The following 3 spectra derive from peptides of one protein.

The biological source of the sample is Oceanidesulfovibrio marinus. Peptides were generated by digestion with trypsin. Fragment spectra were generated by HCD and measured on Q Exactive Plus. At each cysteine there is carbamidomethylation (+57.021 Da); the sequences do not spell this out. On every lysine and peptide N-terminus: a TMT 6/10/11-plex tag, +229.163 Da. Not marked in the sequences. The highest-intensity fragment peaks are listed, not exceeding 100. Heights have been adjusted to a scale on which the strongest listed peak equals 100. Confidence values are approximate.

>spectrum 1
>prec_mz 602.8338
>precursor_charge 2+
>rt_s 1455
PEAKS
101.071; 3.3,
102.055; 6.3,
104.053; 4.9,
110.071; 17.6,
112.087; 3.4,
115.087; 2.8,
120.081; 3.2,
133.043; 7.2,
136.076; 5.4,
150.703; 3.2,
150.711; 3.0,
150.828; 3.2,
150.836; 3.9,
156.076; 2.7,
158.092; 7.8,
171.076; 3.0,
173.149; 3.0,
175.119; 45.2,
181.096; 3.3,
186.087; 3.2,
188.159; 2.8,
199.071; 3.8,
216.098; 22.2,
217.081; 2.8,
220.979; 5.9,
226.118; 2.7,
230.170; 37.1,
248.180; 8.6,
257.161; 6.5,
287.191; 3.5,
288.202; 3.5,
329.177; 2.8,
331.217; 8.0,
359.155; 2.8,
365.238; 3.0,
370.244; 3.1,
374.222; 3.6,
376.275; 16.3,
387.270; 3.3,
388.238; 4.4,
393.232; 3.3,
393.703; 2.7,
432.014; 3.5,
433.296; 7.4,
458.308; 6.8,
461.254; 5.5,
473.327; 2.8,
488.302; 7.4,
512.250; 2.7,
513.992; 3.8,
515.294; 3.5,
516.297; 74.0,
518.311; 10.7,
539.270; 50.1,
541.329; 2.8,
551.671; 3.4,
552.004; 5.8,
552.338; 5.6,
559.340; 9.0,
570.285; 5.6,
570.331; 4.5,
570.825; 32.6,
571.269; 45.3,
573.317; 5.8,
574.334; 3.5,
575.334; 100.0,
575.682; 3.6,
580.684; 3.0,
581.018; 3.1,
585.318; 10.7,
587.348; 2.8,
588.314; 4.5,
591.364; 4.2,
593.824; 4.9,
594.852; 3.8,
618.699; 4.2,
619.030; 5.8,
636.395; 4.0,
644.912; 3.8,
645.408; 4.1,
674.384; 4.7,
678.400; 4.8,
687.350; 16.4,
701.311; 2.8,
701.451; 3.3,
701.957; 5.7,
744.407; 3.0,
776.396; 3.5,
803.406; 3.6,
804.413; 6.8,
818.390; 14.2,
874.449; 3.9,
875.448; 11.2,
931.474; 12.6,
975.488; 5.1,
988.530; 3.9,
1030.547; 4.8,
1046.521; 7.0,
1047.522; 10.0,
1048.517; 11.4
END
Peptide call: GSSPEMLVR, probability 99%
Annotation: {"y_1": 175.119, "cleaved tag": 230.170, "b_5": 687.350, "b_6": 818.390, "b_7": 931.474, "y_4": 518.311, "y_1-17": 158.092, "y_2-17": 257.161, "immonium E": 102.055, "b_3": 461.254, "parent-18(2+)": 593.824, "immonium M": 104.053, "b_8": 1030.547, "b_2": 374.222, "b_1": 287.191, "immonium R-17": 112.087, "y_3": 387.270, "y_3-17": 370.244, "y_6": 744.407}

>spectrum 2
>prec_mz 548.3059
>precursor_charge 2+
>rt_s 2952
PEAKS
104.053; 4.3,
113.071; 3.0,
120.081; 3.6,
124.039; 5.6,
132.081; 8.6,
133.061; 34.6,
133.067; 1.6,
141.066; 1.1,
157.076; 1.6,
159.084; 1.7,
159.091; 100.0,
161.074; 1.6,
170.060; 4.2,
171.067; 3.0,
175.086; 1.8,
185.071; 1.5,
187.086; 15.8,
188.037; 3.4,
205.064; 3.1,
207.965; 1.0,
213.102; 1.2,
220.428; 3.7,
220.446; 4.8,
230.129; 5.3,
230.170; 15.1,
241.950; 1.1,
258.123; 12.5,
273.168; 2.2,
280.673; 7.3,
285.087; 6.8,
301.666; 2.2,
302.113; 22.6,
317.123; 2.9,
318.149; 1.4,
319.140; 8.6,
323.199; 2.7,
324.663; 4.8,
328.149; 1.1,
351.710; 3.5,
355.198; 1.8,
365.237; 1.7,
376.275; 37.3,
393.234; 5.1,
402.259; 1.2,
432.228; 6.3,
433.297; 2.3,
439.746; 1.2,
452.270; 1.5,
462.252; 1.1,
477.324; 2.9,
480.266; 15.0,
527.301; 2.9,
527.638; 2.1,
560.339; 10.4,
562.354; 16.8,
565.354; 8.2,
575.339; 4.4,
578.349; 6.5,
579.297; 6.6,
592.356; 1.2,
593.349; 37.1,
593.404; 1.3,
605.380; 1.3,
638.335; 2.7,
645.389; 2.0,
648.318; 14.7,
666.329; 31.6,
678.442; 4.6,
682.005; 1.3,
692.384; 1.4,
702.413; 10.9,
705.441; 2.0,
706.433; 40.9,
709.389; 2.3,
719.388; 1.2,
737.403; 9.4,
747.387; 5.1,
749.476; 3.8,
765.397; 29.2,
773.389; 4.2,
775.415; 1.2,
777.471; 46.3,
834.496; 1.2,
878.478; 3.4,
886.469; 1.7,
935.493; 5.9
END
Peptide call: YSIIAWN, probability 98%
Annotation: {"immonium W": 159.091, "b_5": 777.471, "b_4": 706.433, "b_3": 593.349, "y_1": 133.061, "y_2-17": 302.113, "cleaved tag": 230.170, "b_2": 480.266, "int AW": 258.123, "y_2": 319.140, "a_3": 565.354, "int AW-28": 230.129, "b_1": 393.234, "a_4": 678.442, "b_3-18": 575.339, "a_5": 749.476, "a_1": 365.237, "a_2": 452.270, "b_2-18": 462.252}

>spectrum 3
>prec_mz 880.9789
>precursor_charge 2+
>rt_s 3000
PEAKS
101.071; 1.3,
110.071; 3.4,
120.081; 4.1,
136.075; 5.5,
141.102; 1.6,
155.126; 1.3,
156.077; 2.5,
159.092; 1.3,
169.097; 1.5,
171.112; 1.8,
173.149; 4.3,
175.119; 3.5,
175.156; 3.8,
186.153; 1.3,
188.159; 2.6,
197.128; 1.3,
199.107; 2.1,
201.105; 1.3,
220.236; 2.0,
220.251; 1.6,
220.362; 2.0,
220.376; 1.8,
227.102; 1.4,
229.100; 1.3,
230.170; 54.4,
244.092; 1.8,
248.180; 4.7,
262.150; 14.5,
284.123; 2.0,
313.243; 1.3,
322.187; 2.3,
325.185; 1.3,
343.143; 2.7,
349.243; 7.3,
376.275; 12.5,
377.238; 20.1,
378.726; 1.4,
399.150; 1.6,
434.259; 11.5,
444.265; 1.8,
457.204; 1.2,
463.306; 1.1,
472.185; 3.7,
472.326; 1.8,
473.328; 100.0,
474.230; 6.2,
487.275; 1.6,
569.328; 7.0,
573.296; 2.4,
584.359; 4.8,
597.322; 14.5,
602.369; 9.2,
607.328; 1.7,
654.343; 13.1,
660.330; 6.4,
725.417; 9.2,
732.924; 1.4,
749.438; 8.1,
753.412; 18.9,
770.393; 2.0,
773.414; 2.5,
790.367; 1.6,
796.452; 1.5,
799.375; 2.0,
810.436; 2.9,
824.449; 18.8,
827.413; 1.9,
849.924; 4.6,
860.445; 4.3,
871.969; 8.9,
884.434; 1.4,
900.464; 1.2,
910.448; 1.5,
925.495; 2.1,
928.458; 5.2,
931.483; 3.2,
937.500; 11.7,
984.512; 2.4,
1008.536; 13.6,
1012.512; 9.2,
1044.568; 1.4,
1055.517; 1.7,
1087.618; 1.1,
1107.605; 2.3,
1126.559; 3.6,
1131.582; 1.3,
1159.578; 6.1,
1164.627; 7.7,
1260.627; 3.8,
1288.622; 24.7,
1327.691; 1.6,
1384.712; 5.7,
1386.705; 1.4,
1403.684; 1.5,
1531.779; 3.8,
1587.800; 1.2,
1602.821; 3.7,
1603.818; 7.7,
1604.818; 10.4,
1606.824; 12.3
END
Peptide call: FGYGVAGMFEPK, probability 99%
Annotation: {"y_2": 473.328, "cleaved tag": 230.170, "b_10": 1288.622, "b_1": 377.238, "b_5": 753.412, "b_6": 824.449, "b_3": 597.322, "y_7": 1008.536, "b_4": 654.343, "y_1": 376.275, "y_6": 937.500, "b_2": 434.259, "b_8": 1012.512, "y_3": 602.369, "a_5": 725.417, "parent-18(2+)": 871.969, "y_4": 749.438, "y_9": 1164.627, "a_1": 349.243, "a_3": 569.328, "b_9": 1159.578, "y_11": 1384.712, "immonium Y": 136.075, "y_3-18": 584.359, "immonium F": 120.081, "a_10": 1260.627, "a_8": 984.512, "y_8": 1107.605, "int EP-28": 199.107, "int VA": 171.112, "y_10": 1327.691, "a_6": 796.452, "int EP": 227.102, "a_9": 1131.582}

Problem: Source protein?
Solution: Anthranilate synthase component I family protein (DQK91_05025, A0A6P1ZKA9).

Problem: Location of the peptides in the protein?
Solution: YSIIAWN (48-54), FGYGVAGMFEPK (119-130), GSSPEMLVR (260-268).

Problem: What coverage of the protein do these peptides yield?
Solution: That is 28 of 472 residues, so 6%.